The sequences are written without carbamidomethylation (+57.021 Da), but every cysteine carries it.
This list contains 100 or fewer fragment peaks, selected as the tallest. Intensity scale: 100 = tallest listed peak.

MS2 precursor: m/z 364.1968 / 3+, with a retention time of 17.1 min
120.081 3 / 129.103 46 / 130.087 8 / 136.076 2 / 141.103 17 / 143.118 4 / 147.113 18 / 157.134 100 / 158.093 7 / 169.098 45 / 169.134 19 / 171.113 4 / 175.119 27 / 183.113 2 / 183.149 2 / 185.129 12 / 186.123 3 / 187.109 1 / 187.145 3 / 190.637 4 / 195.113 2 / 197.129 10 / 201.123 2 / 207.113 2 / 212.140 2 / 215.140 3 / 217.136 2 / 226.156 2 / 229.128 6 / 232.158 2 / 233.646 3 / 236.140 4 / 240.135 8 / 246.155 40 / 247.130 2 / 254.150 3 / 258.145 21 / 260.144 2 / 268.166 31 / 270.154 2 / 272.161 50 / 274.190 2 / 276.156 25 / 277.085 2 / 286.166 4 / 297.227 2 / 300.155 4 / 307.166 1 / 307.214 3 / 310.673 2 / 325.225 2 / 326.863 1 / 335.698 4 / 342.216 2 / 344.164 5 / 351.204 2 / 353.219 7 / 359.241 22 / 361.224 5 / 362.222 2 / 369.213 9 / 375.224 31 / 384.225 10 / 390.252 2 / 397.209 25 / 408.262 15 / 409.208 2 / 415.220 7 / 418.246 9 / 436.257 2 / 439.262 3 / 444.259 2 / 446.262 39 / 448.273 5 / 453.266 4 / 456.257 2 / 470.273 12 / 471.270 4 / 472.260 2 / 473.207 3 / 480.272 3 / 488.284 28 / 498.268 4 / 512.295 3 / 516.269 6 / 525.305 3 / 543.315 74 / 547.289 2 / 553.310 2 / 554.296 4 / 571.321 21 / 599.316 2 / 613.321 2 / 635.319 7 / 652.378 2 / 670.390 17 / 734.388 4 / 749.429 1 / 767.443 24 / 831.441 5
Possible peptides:
  MKPVM[+15.9949]ELAR (prob. 0.99)
Mods: oxidation on M5 | Molecular formula: C46H83N13O13S2 | Calculated mass: 1089.5675 Da | Mass error: +1.0 ppm | Share of listed intensity explained: 23% | Bonds covered: 8 of 8 | Measured neutral mass: 1089.569 Da
Peak identities:
  175.119 y1
  246.155 y2
  359.241 y3
  488.284 y4
  635.319 y5
  734.388 y6
  831.441 y7
  480.272 y8^2
  260.144 b2
  158.093 y1-NH3
  229.128 y2-NH3
  342.216 y3-NH3
  470.273 y4-H2O
  571.321 y5-CH4SO
  670.390 y6-CH4SO
  767.443 y7-CH4SO
  448.273 y8-CH4SO^2
  471.270 y8-H2O^2

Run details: Material from Moorella thermoacetica ATCC 39073 was analysed. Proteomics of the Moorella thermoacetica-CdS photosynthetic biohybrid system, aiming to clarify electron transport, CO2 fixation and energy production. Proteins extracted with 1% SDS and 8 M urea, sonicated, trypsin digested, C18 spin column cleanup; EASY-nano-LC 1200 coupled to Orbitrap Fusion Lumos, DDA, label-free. Recorded for this sample: strain: ATCC 39073. The peptides result from digestion with trypsin. Run on Orbitrap Fusion Lumos, fragmented with HCD.